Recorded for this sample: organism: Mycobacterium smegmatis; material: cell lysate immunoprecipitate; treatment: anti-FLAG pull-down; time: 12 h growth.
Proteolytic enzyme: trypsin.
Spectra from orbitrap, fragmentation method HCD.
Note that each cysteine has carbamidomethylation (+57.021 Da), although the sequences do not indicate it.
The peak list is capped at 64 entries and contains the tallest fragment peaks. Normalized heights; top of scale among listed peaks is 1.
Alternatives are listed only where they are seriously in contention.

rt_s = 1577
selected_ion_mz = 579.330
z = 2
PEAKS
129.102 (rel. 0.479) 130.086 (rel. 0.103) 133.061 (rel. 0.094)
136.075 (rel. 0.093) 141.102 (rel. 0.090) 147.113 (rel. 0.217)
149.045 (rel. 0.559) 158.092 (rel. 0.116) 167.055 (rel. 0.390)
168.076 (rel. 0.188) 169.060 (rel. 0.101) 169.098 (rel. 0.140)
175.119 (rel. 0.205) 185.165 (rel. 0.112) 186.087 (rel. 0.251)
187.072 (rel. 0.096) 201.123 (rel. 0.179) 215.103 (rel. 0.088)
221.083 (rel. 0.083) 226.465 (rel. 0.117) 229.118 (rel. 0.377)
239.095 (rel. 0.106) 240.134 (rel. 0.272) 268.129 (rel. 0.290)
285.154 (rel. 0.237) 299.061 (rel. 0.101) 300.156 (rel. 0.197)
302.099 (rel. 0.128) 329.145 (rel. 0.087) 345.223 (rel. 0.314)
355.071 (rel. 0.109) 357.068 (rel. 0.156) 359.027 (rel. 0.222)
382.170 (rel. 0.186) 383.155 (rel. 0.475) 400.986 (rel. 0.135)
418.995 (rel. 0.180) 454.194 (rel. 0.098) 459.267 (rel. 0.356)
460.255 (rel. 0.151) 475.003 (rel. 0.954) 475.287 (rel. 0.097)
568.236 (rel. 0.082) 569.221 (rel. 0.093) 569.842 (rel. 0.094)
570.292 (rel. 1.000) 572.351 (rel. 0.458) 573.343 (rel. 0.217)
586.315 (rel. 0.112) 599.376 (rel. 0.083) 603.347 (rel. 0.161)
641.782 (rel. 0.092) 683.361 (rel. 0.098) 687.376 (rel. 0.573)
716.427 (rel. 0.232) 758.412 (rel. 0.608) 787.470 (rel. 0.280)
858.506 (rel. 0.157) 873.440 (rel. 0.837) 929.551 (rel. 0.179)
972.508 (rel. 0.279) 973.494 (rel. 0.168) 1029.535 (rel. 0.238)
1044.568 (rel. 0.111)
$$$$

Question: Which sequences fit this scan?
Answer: LDAAAIQTVGAK [99%]

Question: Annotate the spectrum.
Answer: 129.102 [y1-H2O]; 130.086 [y1-NH3]; 147.113 [y1]; 201.123 [a2]; 229.118 [b2]; 300.156 [b3]; 475.287 [y5]; 586.315 [y6-NH3]; 603.347 [y6]; 716.427 [y7]; 787.470 [y8]; 858.506 [y9]; 929.551 [y10]; 1044.568 [y11]
Likely co-fragmented peptide: QGVDADINGLR [z=2] - 175.119 [y1]; 186.087 [b2]; 285.154 [b3]; 345.223 [y3]; 459.267 [y4]; 572.351 [y5]; 687.376 [y6]; 758.412 [y7]; 873.440 [y8]; 972.508 [y9]; 1029.535 [y10]